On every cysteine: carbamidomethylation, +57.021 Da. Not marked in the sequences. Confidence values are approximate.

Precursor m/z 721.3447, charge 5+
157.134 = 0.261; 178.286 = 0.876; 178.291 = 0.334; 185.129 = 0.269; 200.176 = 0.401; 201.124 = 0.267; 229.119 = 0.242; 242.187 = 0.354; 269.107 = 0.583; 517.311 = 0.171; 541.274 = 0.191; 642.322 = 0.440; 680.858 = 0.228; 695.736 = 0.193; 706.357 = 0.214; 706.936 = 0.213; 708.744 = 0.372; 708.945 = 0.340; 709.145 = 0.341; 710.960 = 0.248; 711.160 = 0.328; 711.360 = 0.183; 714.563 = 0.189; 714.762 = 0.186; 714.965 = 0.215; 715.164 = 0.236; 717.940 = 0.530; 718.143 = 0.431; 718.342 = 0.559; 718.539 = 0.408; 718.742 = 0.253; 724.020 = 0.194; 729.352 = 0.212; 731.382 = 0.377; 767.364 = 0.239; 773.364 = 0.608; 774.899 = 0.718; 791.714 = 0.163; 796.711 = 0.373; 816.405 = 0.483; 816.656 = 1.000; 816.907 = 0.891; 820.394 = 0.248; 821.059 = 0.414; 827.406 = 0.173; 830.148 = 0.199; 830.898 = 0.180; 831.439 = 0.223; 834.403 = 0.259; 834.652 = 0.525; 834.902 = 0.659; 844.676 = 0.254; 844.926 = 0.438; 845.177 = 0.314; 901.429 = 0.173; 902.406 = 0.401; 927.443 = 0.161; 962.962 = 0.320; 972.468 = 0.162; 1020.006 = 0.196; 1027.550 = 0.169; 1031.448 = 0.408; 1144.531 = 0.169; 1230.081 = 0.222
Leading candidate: MHQFDKVEM[Oxidation]VQIVRPEDSMAALEEMTGHAEK
Estimated probability: 45%
Runners-up: MHQFDKVEMVQIVRPEDSM[Oxidation]AALEEMTGHAEK, 40%
Same sequence; the site is what is uncertain.
Protein match: Serine--tRNA ligase (serS, P0A8L3)
Protein's organism: Escherichia coli
Interpreted peaks, assuming the first: y5+ 541.274 | y6+ 642.322 | y7+ 773.364 | y8+ 902.406 | y9+ 1031.448 | y10+ 1144.531 | b2+ 269.107 | b18+++ 729.352 | b20+++ 796.711 | b21++ 1230.081 | b21+++ 820.394 | parent-NH3^5 717.940 | parent++++ 901.429 | parent-NH3^5 13C 718.143 | parent-NH3^5 13C2 718.342 | parent-NH3^5 13C3 718.539

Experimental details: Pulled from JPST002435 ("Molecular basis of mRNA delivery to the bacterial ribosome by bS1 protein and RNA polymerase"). In terms of species, the sample is from Escherichia coli. The sample: fraction: peptide SEC fraction 6. Enzyme: trypsin. The instrument was Orbitrap Fusion Lumos, and the fragmentation method was HCD.